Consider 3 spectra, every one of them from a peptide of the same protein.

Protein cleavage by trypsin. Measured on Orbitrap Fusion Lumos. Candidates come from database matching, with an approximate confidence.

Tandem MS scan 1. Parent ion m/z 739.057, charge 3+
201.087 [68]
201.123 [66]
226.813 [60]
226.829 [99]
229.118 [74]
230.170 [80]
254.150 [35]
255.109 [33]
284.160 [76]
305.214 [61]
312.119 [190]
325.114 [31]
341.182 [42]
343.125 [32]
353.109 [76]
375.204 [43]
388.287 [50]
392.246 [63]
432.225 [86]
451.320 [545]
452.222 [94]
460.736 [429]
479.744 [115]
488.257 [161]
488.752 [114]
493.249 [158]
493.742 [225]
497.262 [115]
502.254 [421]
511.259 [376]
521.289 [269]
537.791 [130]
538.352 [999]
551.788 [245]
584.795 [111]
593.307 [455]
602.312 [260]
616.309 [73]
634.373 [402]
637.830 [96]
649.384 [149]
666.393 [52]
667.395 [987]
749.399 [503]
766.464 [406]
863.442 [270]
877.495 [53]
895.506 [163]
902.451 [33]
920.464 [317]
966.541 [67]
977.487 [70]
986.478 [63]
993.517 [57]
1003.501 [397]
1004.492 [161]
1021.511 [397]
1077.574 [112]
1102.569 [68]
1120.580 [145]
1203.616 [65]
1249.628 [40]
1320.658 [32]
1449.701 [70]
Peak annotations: 201.087 is T[Formyl]A internal | 201.123 is TV internal | 229.118 is LD internal | 305.214 is intact tag | 392.246 is b1 | 451.320 is y1 | 521.289 is b2 | 538.352 is y2 | 634.373 is b3 | 649.384 is y3-H2O | 667.395 is y3 | 749.399 is b4 | 766.464 is y4 | 863.442 is b5 | 877.495 is y5-H2O | 895.506 is y5 | 902.451 is b6-H2O | 920.464 is b6 | 966.541 is y6 | 993.517 is a7 | 1003.501 is b7-H2O | 1004.492 is b7-NH3 | 1021.511 is b7 | 1077.574 is y7-H2O | 1102.569 is b8-H2O | 1120.580 is b8 | 1249.628 is b9 | 1320.658 is b10 | 1449.701 is b11
Likeliest peptide: [TMTpro]-SELDNGTVT[Formyl]AEVESK[TMTpro]
Probability: 90%

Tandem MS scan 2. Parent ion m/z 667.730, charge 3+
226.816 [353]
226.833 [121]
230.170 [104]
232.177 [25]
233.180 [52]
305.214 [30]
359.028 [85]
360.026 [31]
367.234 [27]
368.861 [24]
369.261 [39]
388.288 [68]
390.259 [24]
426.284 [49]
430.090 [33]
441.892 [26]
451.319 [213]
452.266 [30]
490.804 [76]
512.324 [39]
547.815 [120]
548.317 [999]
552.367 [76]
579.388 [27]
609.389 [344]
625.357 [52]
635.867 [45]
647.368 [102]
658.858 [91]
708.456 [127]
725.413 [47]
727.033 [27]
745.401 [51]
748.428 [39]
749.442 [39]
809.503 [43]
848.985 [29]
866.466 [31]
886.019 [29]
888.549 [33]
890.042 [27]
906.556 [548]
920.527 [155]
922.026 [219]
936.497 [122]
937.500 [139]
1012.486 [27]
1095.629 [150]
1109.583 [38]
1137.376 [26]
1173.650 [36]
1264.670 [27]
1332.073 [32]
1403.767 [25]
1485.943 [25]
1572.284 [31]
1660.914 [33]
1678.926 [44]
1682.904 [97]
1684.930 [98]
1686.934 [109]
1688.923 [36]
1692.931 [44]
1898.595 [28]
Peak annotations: 305.214 is intact tag | 369.261 is b1 2+ | 426.284 is b2 2+ | 451.319 is y1 | 490.804 is b3 2+ | 548.317 is b4 2+ | 552.367 is y2 | 609.389 is y3 | 647.368 is b6 2+ | 708.456 is y4 | 725.413 is b8 2+ | 809.503 is y5 | 888.549 is y6-H2O | 906.556 is y6 | 1095.629 is b4 | 1264.670 is y9
Likeliest peptide: [TMTpro]-K[TMTpro]NEDPTVGTK[TMTpro]
Probability: 99%

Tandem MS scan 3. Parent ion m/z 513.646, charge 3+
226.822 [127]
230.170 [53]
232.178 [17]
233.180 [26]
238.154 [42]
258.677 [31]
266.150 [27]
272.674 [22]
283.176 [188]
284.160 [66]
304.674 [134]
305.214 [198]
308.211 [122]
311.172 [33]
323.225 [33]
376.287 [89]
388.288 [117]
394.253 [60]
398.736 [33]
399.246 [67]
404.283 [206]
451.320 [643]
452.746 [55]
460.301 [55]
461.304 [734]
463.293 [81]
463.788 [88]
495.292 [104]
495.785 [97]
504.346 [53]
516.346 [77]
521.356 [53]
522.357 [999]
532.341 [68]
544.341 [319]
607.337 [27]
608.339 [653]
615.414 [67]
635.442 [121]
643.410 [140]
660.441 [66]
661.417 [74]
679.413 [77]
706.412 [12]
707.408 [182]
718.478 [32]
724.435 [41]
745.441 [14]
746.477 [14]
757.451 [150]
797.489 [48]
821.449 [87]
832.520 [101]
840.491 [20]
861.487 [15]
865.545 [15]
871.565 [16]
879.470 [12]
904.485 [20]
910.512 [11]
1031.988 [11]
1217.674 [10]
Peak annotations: 305.214 is intact tag | 311.172 is NT[Dehydrated]L internal | 376.287 is a1 | 404.283 is b1 | 451.320 is y1 | 461.304 is b2 | 504.346 is y2-H2O | 522.357 is y2 | 544.341 is b3-CH4SO | 608.339 is b3 | 635.442 is y3 | 643.410 is b4-CH4SO | 679.413 is a4 | 707.408 is b4 | 718.478 is y4 | 757.451 is b5-CH4SO | 821.449 is b5 | 832.520 is y5 | 840.491 is b6-CH4SO | 904.485 is b6
Likeliest peptide: [TMTpro]-VGM[Oxidation]VNT[Dehydrated]LAK[TMTpro]
Probability: 90%

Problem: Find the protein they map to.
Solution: Major outer membrane protein (Bd0427, Q6MQN4).

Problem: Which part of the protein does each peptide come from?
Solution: KNEDPTVGTK (140-149), SELDNGTVTAEVESK (176-190), VGMVNTLAK (234-242).

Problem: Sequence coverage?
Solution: Of the 353 residues in the protein, the peptides cover 34, or 10%.